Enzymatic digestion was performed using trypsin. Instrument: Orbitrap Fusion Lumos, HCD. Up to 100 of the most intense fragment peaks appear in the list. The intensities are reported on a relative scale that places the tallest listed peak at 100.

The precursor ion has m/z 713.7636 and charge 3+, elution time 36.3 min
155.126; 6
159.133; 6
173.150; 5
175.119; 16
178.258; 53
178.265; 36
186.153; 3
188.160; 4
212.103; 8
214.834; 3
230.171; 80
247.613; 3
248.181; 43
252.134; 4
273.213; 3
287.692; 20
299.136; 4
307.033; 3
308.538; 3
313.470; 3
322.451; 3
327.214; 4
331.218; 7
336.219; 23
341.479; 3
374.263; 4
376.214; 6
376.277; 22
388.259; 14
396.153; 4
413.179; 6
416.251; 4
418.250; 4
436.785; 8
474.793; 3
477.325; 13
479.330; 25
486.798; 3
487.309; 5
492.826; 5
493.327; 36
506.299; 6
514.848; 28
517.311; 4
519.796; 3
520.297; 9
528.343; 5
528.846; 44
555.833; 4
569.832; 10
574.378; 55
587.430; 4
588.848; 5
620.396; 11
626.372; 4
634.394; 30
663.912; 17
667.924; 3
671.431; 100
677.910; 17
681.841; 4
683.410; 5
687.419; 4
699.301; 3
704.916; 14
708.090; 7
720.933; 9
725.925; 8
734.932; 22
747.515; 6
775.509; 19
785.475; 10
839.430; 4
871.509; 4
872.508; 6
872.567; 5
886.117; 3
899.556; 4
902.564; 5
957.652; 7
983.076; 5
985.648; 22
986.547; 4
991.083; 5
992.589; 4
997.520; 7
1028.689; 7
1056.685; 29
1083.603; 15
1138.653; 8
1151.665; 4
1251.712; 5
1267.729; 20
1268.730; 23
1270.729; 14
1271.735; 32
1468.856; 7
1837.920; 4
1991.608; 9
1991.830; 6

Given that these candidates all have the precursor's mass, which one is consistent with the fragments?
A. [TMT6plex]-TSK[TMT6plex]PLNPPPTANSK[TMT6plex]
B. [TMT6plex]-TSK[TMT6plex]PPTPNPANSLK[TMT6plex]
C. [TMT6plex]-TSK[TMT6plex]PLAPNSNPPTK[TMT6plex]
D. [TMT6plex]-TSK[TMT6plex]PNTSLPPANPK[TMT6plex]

It's C: [TMT6plex]-TSK[TMT6plex]PLAPNSNPPTK[TMT6plex].

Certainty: 99%
Fragment assignments: y4 671.431 | tag ion 230.171 | y3 574.378 | b6++ 528.846 | b5++ 493.327 | b8++ 634.394 | b6 1056.685 | y4++ 336.219 | y10 13C 1268.730 | b10++ 734.932 | y1 376.277 | b5 985.648 | y3++ 287.692 | y10 1267.729 | b3 775.509 | b9++ 677.910 | y8 1083.603 | b3++ 388.259 | y2 477.325 | y5 785.475 | int(PN) 212.103 | b4++ 436.785 | b10-H2O++ 725.925 | a6 1028.689 | b10 1468.856 | a5 957.652 | precursor-NH3+++ 708.090 | b1 331.218 | int(PNSN) 413.179 | a3 747.515 | y6 872.508 | b4 872.567 | y7 986.547 | int(PNS) 299.136 | b2 418.250 | y4-H2O++ 327.214